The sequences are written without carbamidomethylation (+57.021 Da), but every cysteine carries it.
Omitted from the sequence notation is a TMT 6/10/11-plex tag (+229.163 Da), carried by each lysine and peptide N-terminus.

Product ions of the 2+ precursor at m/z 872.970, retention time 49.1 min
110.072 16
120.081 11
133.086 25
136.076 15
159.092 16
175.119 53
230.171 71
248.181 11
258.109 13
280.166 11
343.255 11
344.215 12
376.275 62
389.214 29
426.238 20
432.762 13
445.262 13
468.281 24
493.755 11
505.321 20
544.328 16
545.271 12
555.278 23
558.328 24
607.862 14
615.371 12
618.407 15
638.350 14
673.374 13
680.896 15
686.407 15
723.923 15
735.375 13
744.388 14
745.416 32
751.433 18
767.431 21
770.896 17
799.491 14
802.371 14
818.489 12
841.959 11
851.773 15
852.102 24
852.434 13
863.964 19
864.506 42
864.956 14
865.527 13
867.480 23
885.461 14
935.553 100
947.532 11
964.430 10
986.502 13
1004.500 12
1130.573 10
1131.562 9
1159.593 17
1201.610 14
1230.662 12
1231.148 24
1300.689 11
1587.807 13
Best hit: NTVAAIEEALDVDR, 99%
Elemental formula: C71[13C]4H126N19[15N]O27; Bonds covered: 8 of 13; Species: Rattus norvegicus; Observed mass: 1743.925 Da; Order not fixed by the main ion series: E7-D11, V12-D13
Explained peaks: y1+ at 175.119, y3+ at 389.214, y10+ at 1130.573, y11+ at 1201.610, y12+ at 1300.689, b1+ at 344.215, b2+ at 445.262, b3+ at 544.328, b4+ at 615.371, b5+ at 686.407, b6+ at 799.491, prec-H2O++ at 863.964, intact tag at 230.171

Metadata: Sample source (organism): Rattus norvegicus. Experimental condition: material: adenohypophysis; multiplexed conditions: negative control and GnRH (gonadorelin) treated. The peptides come from proteins digested with trypsin. Measured on Q Exactive HF (HCD).